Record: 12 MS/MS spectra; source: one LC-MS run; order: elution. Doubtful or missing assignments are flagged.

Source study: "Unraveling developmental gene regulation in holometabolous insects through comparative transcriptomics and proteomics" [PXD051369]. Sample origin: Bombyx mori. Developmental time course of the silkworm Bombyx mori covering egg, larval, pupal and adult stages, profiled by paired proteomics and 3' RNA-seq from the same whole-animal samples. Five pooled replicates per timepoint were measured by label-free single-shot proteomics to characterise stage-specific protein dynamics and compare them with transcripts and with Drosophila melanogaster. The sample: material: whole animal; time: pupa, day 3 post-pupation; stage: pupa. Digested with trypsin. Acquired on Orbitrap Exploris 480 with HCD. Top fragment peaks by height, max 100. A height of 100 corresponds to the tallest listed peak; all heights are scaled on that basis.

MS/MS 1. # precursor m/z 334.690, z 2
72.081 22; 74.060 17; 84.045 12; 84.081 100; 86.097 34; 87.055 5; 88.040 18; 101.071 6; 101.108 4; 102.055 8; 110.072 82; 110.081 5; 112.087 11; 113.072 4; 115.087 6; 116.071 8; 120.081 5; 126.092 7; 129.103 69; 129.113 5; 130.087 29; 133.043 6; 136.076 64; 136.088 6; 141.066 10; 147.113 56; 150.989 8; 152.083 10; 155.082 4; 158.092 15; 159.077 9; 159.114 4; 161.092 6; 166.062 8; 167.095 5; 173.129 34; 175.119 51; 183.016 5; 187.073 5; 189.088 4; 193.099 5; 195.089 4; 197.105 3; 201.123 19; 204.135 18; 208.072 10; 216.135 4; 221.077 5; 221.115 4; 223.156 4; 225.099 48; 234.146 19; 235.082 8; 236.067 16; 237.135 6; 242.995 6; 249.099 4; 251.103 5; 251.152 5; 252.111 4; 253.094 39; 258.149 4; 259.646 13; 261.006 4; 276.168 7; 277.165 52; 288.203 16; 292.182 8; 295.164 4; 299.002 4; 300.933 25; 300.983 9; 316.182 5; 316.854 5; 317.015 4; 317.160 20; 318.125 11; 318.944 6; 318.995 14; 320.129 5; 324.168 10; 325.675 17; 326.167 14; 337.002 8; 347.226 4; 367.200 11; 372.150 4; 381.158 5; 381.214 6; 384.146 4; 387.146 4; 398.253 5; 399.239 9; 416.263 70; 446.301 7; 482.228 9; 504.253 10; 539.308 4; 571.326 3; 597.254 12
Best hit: unassigned

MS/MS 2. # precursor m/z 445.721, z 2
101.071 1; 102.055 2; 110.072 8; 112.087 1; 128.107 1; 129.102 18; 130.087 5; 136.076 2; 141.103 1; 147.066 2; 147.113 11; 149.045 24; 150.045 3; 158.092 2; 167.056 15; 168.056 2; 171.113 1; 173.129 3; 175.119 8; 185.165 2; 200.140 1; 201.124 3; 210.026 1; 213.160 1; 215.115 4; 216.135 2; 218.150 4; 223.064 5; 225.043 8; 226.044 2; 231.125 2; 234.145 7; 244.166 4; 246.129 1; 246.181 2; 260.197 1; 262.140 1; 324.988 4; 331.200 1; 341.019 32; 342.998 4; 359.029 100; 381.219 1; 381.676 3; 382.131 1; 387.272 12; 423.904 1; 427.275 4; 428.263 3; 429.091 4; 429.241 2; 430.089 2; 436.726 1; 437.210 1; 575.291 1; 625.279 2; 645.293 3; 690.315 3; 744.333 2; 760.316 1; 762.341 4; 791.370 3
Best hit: KHEDFSK, probability 80% or another sequence or form, probability 20%
Annotated peaks: 102.055 is imm E | 110.072 is imm H | 129.102 is y1-H2O | 130.087 is y1-NH3 | 147.113 is y1 | 216.135 is y2-H2O | 234.145 is y2 | 381.219 is y3 | 381.676 is y6++ | 437.210 is p-NH3++ | 625.279 is y5 | 744.333 is b6 | 762.341 is y6

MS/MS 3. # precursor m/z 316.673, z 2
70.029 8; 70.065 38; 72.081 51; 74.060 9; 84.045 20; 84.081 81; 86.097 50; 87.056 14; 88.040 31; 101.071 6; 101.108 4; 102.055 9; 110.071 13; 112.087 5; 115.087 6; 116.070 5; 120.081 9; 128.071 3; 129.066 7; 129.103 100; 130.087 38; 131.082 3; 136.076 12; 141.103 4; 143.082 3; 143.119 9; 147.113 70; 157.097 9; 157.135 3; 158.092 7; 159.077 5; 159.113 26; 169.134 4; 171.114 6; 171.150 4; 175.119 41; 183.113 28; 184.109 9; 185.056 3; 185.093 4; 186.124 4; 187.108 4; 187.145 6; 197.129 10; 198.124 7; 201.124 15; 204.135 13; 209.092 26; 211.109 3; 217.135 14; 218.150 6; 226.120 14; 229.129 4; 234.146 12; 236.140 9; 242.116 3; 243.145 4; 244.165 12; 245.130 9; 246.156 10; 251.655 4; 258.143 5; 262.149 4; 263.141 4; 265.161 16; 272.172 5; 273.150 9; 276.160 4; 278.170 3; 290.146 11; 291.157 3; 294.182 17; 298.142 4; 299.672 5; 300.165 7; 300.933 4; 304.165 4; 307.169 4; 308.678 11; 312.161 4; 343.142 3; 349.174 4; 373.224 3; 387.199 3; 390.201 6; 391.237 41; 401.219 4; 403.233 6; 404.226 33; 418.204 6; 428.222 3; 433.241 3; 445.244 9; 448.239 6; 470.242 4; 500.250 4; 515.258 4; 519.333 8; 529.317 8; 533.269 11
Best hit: KGGGEGK, probability 45% or another sequence or form, probability 55%
Annotated peaks: 84.045 is imm E-H2O | 84.081 is imm K-NH3 | 101.108 is a1 | 102.055 is imm E | 129.103 is y1-H2O | 130.087 is y1-NH3 | 147.113 is y1 | 186.124 is b2 | 187.108 is y2-NH3 | 204.135 is y2 | 226.120 is b3-NH3 | 243.145 is b3 | 272.172 is a4 | 300.165 is b4 | 390.201 is y4

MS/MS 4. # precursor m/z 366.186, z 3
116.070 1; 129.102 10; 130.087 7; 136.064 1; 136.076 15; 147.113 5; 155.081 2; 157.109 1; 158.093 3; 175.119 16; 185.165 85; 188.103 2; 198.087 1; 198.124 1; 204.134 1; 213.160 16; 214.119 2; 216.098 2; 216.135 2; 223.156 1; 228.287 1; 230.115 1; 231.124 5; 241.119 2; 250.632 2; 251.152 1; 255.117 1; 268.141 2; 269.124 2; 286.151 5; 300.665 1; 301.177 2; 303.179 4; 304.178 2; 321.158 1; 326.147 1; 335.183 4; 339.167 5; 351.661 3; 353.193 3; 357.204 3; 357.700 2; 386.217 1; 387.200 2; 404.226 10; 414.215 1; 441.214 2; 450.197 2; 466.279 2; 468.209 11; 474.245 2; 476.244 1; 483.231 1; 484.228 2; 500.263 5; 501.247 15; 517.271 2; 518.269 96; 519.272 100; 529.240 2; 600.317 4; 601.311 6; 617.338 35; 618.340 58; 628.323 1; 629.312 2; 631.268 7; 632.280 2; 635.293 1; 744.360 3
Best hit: no peptide assigned

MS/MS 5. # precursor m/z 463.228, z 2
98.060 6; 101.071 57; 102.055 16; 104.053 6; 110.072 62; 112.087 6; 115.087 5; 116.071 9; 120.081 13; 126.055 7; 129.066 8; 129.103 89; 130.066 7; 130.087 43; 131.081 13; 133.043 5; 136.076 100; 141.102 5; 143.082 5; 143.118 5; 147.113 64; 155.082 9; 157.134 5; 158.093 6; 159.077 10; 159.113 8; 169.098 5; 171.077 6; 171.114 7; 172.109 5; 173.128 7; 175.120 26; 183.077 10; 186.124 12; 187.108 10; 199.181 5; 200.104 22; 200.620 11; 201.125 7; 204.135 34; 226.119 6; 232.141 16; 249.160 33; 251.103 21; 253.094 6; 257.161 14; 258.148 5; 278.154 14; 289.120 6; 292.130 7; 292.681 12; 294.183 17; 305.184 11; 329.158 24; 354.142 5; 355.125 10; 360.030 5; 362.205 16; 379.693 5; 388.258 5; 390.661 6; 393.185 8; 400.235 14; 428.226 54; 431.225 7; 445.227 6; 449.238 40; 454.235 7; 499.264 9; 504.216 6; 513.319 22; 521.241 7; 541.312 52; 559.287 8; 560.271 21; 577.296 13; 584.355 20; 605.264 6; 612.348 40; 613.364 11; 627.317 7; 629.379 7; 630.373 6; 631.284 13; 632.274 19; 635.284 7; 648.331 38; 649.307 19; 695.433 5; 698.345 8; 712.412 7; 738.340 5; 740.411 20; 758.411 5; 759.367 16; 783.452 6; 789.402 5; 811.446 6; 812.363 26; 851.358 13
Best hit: LYQQDMK, probability 98%
Annotated peaks: 101.071 is imm Q | 104.053 is imm M | 129.103 is y1-H2O | 130.087 is y1-NH3 | 136.076 is imm Y | 147.113 is y1 | 249.160 is a2 | 278.154 is y2 | 393.185 is y3 | 504.216 is y4-NH3 | 521.241 is y4 | 632.274 is y5-NH3 | 649.307 is y5 | 812.363 is y6
Probable second peptide in the scan: GRDVIAQAQSGTGK, 3+, precursor 463.25. Ions: 204.135 is y2 | 305.184 is y3 | 329.158 is b3 | 362.205 is y4 | 428.226 is b4 | 449.238 is y5 | 541.312 is b5 | 577.296 is y6 | 612.348 is b6 | 648.331 is y7 | 740.411 is b7 | 811.446 is b8

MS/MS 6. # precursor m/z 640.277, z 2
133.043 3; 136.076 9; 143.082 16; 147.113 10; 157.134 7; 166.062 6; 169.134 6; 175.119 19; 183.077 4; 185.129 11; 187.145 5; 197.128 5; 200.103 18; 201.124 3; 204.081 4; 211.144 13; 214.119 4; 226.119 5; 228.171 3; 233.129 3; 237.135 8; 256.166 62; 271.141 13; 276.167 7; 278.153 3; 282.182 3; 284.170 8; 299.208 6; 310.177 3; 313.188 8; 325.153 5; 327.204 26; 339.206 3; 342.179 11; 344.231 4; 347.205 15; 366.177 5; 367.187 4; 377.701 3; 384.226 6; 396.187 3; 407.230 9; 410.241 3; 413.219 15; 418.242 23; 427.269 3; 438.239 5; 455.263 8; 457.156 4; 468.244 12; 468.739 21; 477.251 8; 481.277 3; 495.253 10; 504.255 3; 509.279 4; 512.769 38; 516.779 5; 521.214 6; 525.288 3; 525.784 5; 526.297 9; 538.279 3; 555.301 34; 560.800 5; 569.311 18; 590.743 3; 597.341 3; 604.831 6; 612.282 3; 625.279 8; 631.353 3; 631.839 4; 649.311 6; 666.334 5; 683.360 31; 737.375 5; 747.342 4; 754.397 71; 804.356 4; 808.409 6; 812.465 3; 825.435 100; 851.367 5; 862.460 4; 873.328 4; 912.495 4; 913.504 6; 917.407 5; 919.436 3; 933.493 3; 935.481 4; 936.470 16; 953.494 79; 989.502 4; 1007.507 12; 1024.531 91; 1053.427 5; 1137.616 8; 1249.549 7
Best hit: none found
A peptide near this m/z would explain some peaks: AAIAQAAQHAATR, 2+, precursor 640.35. Ions: 143.082 is b2 | 175.119 is y1 | 256.166 is b3 | 276.167 is y2 | 327.204 is b4 | 347.205 is y3 | 418.242 is y4 | 455.263 is b5 | 526.297 is b6 | 555.301 is y5 | 683.360 is y6 | 754.397 is y7 | 825.435 is y8 | 933.493 is b10 | 953.494 is y9 | 1024.531 is y10 | 1137.616 is y11

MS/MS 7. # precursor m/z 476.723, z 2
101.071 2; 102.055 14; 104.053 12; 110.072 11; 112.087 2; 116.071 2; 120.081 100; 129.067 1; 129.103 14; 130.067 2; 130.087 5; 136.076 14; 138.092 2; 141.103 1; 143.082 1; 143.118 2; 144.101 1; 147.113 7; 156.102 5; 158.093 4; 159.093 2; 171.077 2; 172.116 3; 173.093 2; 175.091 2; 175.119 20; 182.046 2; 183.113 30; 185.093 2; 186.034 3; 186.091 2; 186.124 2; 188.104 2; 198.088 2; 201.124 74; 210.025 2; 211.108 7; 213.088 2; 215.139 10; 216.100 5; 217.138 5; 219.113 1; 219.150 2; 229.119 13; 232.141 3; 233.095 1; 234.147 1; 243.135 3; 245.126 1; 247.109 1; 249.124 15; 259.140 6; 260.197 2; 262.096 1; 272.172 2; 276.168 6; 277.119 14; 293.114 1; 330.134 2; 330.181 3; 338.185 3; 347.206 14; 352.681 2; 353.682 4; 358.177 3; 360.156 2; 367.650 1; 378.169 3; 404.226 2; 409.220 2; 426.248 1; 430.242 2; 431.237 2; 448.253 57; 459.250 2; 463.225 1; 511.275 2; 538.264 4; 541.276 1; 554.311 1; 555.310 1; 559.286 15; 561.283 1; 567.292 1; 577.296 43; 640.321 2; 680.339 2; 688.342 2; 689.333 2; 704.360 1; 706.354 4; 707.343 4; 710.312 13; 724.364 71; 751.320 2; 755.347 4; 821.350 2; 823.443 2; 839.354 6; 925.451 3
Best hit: LEGDEFSR, probability 65% or another sequence or form, probability 35%
Annotated peaks: 102.055 is imm E | 112.087 is imm R-NH3 | 120.081 is imm F | 158.093 is y1-NH3 | 175.119 is y1 | 215.139 is a2 | 243.135 is b2 | 245.126 is y2-NH3 | 409.220 is y3 | 538.264 is y4 | 710.312 is y6 | 821.350 is y7-H2O | 839.354 is y7
Probable second peptide in the scan: EVFETATR, 2+, precursor 476.74. Ions: 229.119 is b2 | 276.168 is y2 | 347.206 is y3 | 448.253 is y4 | 577.296 is y5 | 724.364 is y6

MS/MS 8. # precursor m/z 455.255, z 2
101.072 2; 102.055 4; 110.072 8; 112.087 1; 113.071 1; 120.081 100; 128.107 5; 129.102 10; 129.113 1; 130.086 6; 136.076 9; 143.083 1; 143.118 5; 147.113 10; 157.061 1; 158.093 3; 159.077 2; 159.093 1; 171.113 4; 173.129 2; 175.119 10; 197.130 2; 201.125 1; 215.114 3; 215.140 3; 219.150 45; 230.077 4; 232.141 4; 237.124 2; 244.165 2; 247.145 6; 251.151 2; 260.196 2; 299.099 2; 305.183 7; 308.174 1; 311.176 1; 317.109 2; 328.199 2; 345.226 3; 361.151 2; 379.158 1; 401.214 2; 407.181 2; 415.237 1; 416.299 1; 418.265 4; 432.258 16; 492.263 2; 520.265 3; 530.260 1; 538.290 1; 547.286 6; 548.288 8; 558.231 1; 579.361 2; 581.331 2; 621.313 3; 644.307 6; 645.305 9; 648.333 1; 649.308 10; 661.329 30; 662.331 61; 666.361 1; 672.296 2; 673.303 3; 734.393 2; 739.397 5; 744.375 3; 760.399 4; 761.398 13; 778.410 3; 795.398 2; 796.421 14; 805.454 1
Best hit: LGGTYIGTK, probability 90%
Annotated peaks: 129.102 is y1-H2O | 130.086 is y1-NH3 | 136.076 is imm Y | 143.118 is a2 | 147.113 is y1 | 171.113 is b2 | 201.125 is y4-NH3++ | 305.183 is y3 | 311.176 is b4-H2O | 418.265 is y4 | 581.331 is y5 | 739.397 is y7 | 778.410 is y8-H2O | 796.421 is y8

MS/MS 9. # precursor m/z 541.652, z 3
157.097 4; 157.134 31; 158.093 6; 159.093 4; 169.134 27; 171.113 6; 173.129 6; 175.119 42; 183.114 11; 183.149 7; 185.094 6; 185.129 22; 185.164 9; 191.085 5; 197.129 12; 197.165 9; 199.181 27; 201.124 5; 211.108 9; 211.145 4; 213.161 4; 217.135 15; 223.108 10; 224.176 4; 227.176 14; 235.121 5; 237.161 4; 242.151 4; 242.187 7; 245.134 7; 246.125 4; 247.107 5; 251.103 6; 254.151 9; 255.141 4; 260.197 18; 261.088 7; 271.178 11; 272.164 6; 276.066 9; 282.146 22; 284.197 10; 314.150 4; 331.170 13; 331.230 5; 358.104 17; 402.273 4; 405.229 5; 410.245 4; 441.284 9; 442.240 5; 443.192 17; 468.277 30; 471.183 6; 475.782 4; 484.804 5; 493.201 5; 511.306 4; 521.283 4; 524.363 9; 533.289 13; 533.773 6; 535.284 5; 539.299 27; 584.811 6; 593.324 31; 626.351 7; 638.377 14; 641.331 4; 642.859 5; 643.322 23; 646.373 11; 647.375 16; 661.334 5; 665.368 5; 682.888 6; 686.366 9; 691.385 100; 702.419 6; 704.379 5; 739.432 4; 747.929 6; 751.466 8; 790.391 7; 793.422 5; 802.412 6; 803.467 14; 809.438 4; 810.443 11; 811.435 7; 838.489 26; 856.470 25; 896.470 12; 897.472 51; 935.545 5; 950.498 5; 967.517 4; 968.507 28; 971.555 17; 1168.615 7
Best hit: KIPVPLRDFTSPPR, probability 90%
Annotated peaks: 158.093 is y1-NH3 | 175.119 is y1 | 211.145 is b4-NH3++ | 224.176 is b2-H2O | 242.187 is b2 | 282.146 is internal SPP | 539.299 is y5-H2O | 584.811 is y10-NH3++ | 593.324 is y10++ | 642.859 is y11++ | 686.366 is y6-H2O | 691.385 is y12++ | 704.379 is y6 | 747.929 is y13++ | 1168.615 is y10-NH3
Probable second peptide in the scan: IASYIQVMR, 2+, precursor 540.80. Ions: 185.129 is b2 | 272.164 is b3 | 405.229 is y3 | 533.289 is y4 | 646.373 is y5 | 809.438 is y6 | 896.470 is y7

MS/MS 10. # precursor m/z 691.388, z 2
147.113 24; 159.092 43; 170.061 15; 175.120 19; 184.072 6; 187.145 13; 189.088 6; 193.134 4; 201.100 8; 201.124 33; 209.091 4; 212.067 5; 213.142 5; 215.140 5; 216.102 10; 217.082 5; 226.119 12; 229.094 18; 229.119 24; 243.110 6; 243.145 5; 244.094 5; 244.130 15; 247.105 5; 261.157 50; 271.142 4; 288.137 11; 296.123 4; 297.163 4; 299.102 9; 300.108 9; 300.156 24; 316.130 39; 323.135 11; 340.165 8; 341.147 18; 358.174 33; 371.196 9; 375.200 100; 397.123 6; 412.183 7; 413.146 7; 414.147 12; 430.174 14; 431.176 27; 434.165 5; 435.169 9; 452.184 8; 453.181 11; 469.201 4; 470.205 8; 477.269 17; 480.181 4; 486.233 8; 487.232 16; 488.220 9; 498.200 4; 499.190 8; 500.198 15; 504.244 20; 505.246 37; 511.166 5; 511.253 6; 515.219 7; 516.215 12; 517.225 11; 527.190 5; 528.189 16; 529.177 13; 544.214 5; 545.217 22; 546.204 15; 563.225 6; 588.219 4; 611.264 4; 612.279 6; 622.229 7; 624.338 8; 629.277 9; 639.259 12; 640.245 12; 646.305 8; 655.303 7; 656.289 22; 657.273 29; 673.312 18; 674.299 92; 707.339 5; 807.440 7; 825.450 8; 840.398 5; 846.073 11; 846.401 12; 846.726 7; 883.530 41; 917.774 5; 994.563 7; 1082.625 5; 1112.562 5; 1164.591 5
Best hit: DIAAQPAQDVLLK, probability 60% or another sequence or form, probability 40%
Annotated peaks: 147.113 is y1 | 201.124 is a2 | 229.119 is b2 | 300.156 is b3 | 371.196 is b4 | 883.530 is y8 | 994.563 is y9-NH3 | 1082.625 is y10

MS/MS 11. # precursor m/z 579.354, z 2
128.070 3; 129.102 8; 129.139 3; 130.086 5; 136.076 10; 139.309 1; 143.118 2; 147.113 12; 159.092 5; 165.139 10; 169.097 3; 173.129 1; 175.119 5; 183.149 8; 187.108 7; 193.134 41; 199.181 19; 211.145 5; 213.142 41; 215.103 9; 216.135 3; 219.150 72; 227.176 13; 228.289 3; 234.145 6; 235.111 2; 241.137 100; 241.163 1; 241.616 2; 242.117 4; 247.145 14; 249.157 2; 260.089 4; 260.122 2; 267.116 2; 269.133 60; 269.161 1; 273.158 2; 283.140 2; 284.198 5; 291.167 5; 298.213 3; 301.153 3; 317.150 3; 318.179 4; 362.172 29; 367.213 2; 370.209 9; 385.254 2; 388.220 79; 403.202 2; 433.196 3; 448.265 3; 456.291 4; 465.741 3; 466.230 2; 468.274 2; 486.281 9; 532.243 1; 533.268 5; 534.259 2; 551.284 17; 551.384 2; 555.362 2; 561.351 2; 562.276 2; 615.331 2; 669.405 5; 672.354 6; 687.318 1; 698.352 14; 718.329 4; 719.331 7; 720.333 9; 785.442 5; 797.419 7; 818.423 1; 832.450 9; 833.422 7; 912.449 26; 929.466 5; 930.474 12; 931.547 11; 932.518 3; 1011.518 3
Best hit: LIVYNVAPIR, probability 55% or another sequence or form, probability 45%
Annotated peaks: 136.076 is imm Y | 175.119 is y1 | 199.181 is a2 | 227.176 is b2 | 385.254 is y3 | 456.291 is y4 | 555.362 is y5 | 669.405 is y6 | 931.547 is y8
Probable second peptide in the scan: FVDVFYPGSK, 2+, precursor 579.79. Ions: 147.113 is y1 | 234.145 is y2 | 247.145 is b2 | 291.167 is y3 | 362.172 is b3 | 388.220 is y4 | 551.284 is y5 | 698.352 is y6 | 797.419 is y7 | 912.449 is y8 | 1011.518 is y9

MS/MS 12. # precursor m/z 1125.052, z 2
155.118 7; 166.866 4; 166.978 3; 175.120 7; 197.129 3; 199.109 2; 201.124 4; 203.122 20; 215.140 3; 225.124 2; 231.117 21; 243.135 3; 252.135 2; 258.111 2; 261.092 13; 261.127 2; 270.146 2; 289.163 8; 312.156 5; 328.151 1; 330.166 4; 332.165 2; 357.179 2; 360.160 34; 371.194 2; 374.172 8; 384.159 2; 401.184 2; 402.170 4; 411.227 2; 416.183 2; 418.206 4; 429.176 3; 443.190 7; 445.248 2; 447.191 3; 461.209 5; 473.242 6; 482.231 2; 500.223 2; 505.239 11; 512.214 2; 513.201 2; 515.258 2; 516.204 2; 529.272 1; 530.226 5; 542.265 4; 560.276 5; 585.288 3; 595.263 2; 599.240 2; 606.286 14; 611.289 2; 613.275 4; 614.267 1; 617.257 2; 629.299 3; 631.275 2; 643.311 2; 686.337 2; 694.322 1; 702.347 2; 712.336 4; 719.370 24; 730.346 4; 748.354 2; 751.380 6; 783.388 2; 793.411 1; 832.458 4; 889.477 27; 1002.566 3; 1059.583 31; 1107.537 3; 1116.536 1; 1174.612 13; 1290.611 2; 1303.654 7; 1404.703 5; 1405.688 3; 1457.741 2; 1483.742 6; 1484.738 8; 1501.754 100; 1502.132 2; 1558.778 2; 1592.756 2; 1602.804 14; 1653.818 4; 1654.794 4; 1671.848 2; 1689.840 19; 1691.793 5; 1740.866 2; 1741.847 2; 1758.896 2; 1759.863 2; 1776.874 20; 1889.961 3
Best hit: no peptide assigned